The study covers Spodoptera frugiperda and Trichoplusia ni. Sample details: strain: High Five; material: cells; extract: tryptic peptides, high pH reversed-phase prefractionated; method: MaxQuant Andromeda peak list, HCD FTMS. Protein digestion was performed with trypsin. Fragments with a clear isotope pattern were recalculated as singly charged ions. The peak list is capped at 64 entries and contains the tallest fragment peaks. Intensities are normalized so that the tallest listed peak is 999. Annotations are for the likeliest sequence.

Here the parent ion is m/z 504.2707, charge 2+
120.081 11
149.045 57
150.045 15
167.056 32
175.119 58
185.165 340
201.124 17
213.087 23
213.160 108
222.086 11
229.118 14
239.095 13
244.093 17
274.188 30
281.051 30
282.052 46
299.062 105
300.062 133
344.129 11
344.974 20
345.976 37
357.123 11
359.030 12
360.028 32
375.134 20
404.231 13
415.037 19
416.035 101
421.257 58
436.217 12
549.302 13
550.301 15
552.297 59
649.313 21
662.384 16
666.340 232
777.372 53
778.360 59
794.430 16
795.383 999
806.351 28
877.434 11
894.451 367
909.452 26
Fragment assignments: y1 175.119 | y2 274.188 | y3 421.257 | y4 552.297 | y5 666.340 | y6 795.383 | y7 894.451 | b2 213.160 | y3-NH3 404.231 | y5-NH3 649.313 | y6-H2O 777.372 | y6-NH3 778.360 | a2 185.165 | int. VE-CO 201.124 | int. VE 229.118 | int. EN 244.093 | int. ENM-H2O 357.123 | int. ENM 375.134 | imm. F 120.081
Call: IVENMFVR
Confidence: 99%
Also possible: nothing close
Modifications: none
Precursor mass error: -0.1 ppm
Bonds covered: 7 of 7
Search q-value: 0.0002
Observed mass: 1006.527 Da